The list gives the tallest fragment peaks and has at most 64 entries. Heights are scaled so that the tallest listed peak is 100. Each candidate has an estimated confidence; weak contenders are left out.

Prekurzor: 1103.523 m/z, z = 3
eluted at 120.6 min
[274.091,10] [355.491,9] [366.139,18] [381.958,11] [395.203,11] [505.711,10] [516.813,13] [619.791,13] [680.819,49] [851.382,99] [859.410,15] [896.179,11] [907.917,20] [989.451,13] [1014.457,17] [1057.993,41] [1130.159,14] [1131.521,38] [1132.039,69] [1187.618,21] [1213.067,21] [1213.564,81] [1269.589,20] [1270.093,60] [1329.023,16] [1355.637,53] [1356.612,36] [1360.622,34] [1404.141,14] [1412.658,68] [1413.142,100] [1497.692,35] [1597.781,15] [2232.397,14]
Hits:
* VSQGLNGDLYFSNVLPEDTREDYIC[Propionamide]YAR | strong
PTMs: propionamide on C25
Bond coverage: 11 of 27
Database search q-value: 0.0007
Protein match: Neuronal cell adhesion molecule (NRCAM, Q92823)
Position in protein: 194-221
Taxon: Homo sapiens
Peak assignments:
[274.091,10] [none] [355.491,9] [none] [366.139,18] [none] [381.958,11] [none] [395.203,11] [none] [505.711,10] [none] [516.813,13] [none] [619.791,13] [none] [680.819,49] [y10^2] [851.382,99] [y13^2] [859.410,15] [y6] [896.179,11] [none] [907.917,20] [y14^2] [989.451,13] [none] [1014.457,17] [none] [1057.993,41] [y17^2] [1130.159,14] [none] [1131.521,38] [y18^2] [1132.039,69] [none] [1187.618,21] [none] [1213.067,21] [y19^2] [1213.564,81] [none] [1269.589,20] [y20^2] [1270.093,60] [none] [1329.023,16] [none] [1355.637,53] [y22^2] [1356.612,36] [none] [1360.622,34] [y10] [1404.141,14] [y23-NH3^2] [1412.658,68] [y23^2] [1413.142,100] [none] [1497.692,35] [y25^2] [1597.781,15] [none] [2232.397,14] [none]

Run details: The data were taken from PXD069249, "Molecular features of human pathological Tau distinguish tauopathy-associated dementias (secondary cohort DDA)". Species of origin: Homo sapiens. Brain homogenised, sarkosyl-insoluble fraction isolated, FASP digestion with trypsin, C18 desalting; nanoLC (120 min gradient, C18) on Q Exactive, label-free DDA with HCD. Sample details: material: brain tissue, Brodmann area 39; extract: sarkosyl-insoluble fraction; clinical group: progressive supranuclear palsy. Digest: trypsin. Measured on Q Exactive HF (HCD).